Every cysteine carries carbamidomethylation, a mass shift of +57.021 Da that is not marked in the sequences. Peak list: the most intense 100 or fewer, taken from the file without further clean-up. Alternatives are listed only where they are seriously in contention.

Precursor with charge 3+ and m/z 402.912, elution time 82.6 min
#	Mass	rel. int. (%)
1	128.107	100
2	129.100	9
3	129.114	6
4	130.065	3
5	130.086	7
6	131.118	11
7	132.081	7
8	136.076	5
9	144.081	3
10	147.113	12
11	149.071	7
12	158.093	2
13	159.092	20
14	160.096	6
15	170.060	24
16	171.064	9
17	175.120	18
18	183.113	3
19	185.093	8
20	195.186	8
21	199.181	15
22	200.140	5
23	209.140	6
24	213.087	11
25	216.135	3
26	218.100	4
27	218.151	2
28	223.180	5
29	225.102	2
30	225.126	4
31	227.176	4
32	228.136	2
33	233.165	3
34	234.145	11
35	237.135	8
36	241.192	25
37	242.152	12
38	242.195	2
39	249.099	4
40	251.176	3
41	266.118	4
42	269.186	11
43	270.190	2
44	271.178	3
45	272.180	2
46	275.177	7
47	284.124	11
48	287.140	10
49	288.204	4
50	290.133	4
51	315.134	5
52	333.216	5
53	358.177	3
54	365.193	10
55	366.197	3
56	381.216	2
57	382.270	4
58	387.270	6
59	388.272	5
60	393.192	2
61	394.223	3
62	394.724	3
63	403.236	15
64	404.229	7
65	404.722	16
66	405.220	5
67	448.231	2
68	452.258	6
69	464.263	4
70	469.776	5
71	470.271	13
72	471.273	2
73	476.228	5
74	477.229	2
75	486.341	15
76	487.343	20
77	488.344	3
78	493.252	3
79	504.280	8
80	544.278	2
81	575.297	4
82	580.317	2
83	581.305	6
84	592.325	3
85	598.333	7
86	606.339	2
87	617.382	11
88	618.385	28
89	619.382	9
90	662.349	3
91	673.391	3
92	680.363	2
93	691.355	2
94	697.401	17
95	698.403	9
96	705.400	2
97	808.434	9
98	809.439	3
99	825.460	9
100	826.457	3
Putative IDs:
  [Acetyl]-LLLQVQHVSK	50%
  [Acetyl]-LILQVQHVSK	40%
  other	10%
I/L variants: identical fragment masses.
Peak annotations (first sequence):
a1	128.107
y1-NH3	130.086
y1	147.113
y2-H2O	216.135
y2	234.145
a2	241.192
a2 M+1	242.195
b2-H2O	251.176
b2	269.186
b2 M+1	270.190
y3	333.216
int(VQH)	365.193
int(VQH) M+1	366.197
b3	382.270
y7-NH3++	404.722
y7-NH3++ M+1	405.220
y4-H2O	452.258
int(VQHV)	464.263
y8++	469.776
y4	470.271
y4 M+1	471.273
int(QVQH)	493.252
y5-H2O	580.317
y5-NH3	581.305
y5	598.333
y6	697.401
y6 M+1	698.403
y7-NH3	808.434
y7-NH3 M+1	809.439
y7	825.460
y7 M+1	826.457

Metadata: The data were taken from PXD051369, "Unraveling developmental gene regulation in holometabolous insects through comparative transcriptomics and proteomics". Sample source (organism): Bombyx mori. The sample: material: whole animal; time: pupa, day 3 post-pupation; stage: pupa. Digestion: trypsin. For these measurements the instrument was Orbitrap Exploris 480 and fragmentation was done by HCD.